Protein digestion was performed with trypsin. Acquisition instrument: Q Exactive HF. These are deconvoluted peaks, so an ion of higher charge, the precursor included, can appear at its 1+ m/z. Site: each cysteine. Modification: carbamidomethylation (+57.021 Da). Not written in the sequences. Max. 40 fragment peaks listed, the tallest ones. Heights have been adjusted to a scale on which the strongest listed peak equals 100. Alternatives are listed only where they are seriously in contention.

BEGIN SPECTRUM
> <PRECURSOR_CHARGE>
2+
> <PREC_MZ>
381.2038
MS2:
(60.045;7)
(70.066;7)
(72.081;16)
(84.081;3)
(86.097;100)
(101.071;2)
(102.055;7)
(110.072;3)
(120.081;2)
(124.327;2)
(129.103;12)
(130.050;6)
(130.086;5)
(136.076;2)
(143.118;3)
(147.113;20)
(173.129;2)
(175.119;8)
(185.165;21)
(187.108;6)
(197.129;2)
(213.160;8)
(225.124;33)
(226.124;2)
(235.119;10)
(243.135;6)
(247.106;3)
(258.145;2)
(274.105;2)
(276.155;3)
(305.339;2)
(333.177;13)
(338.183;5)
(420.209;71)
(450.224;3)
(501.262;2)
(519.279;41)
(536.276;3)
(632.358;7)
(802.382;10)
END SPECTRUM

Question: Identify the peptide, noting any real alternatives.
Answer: [Acetyl]-SLVSGEK
Estimated probability: 0.99

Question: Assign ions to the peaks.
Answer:
| m/z | ion |
|---|---|
| 147.11 | y1 |
| 276.16 | y2 |
| 333.18 | y3 |
| 420.21 | y4 |
| 519.28 | y5 |
| 632.36 | y6 |
| 130.05 | b1 |
| 243.14 | b2 |
| 129.10 | y1-H2O |
| 130.09 | y1-NH3 |
| 258.15 | y2-H2O |
| 501.26 | y5-H2O |
| 225.12 | b2-H2O |
| 102.06 | a1 |
| 185.17 | internal LV-CO |
| 187.11 | internal VS |
| 213.16 | internal LV |
| 274.11 | internal SGE |
| 60.05 | imm S |
| 72.08 | imm V |
| 84.08 | imm K-NH3 |
| 86.10 | imm L/I |
| 226.12 | b2-H2O M+1 |

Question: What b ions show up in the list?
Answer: b1 and b2.

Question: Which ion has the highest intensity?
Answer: At m/z 86.097 the ion is imm L/I, which denotes the immonium ion of leucine or isoleucine.

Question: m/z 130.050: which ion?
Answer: m/z 130.050 is assigned as b1, that is, the first residue (S), charge 1+.